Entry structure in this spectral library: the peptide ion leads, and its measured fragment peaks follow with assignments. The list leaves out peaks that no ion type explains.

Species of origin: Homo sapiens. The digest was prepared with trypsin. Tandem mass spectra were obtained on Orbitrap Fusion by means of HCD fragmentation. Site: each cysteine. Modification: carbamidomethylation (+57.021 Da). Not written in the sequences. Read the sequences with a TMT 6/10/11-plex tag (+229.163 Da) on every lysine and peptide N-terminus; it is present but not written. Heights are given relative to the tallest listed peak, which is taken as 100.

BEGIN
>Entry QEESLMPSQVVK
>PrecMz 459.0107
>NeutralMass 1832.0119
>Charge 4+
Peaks
376.275|100.0 [y1]
230.170|42.2 [tag ion]
475.341|18.8 [y2]
487.267|11.5 [b2]
703.342|10.7 [b4]
816.431|9.1 [b5]
358.229|8.2 [b1]
685.332|7.8 [b4-H2O]
574.410|7.5 [y3]
947.476|5.9 [b6]
616.311|5.4 [b3]
789.491|4.3 [y5]
386.258|3.1 [y5-H2O^2]
END
Posterior probability: 99%